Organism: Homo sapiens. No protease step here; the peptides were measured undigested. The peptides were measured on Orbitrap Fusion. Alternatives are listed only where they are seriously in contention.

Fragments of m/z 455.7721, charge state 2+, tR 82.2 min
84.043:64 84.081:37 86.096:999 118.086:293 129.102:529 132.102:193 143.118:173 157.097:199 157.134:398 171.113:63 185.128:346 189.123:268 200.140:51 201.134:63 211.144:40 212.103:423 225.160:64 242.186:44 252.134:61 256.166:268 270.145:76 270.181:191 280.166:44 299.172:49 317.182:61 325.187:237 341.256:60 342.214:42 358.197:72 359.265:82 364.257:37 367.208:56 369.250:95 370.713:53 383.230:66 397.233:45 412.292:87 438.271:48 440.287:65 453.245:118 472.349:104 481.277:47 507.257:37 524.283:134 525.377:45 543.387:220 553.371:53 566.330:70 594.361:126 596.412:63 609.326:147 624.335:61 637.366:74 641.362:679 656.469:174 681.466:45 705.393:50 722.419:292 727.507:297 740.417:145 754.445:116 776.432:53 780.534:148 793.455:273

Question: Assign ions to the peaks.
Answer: 118.086 = y(1); 189.123 = y(2); 317.182 = y(3); 641.362 = y(6); 754.445 = y(7); 157.097 = b(2); 270.181 = b(3); 481.277 = b(5); 594.361 = b(6); 722.419 = b(7); 793.455 = b(8); 171.113 = y(2)-H2O; 299.172 = y(3)-H2O; 624.335 = y(6)-NH3; 705.393 = b(7)-NH3; 776.432 = b(8)-NH3; 129.102 = a(2); 242.186 = a(3); 211.144 = LP internal; 212.103 = PN internal; 325.187 = LPN internal; 438.271 = LPNI internal; 453.245 = PNIQ internal; 524.283 = PNIQA internal; 84.043 = imm Q-NH3; 86.096 = imm L/I

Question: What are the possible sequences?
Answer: GVLPNIQAV, probability 99%
Another precursor seems to contribute: ALALAIKVL (2+, m/z 456.32): 132.102 = y(1); 185.128 = b(2); 256.166 = b(3); 359.265 = y(3); 369.250 = b(4); 440.287 = b(5); 472.349 = y(4); 543.387 = y(5); 553.371 = b(6); 656.469 = y(6); 681.466 = b(7); 727.507 = y(7); 780.534 = b(8)